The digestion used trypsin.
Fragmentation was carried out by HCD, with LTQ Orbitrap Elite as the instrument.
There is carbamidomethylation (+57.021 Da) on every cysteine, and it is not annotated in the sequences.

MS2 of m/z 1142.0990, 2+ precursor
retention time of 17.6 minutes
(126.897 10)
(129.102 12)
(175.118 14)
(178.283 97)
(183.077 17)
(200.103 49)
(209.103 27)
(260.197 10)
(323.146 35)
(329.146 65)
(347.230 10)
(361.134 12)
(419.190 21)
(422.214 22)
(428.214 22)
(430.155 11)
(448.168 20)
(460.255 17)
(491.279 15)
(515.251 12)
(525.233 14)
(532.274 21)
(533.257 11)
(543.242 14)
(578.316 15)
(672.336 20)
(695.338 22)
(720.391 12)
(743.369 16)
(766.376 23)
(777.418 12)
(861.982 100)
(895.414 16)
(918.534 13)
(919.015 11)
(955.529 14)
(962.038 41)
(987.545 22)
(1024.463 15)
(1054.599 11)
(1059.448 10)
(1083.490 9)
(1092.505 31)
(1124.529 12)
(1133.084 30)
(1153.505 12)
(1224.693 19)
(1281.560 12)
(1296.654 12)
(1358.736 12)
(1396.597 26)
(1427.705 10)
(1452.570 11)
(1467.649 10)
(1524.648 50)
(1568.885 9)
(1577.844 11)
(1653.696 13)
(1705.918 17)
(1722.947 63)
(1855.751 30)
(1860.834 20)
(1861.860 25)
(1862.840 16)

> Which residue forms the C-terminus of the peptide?
Lysine [K].

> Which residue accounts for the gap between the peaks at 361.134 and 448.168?
The gap equals 87.034 and corresponds to serine (S), which has a residue mass of 87.032.

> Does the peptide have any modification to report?
No reportable modification.

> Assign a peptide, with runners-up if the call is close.
* SSADSLPGPISRQPLGAASGSSLK, near certain, 99%

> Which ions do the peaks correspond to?
129.10 y1-H2O | 260.20 y2 | 347.23 y3 | 361.13 b4 | 430.16 b5-H2O | 448.17 b5 | 491.28 y5 | 543.24 b6-H2O | 578.32 y6 | 720.39 y8 | 777.42 y9 | 861.98 y18^2 | 918.53 y19^2 | 962.04 y20^2 | 987.55 y11 | 1133.08 precursor-H2O^2 | 1296.65 b13 | 1358.74 y14 | 1568.89 y16 | 1722.95 y18
Probable second peptide in the scan: AQEVSDEGADQEEEAYLRED/2 at m/z 1141.98, with 200.10 b2 | 329.15 b3 | 419.19 y3 | 428.21 b4 | 532.27 y4 | 695.34 y5 | 766.38 y6 | 895.41 y7 | 1024.46 y8 | 1153.51 y9 | 1281.56 y10 | 1524.65 y13 | 1653.70 y14 | 1855.75 y16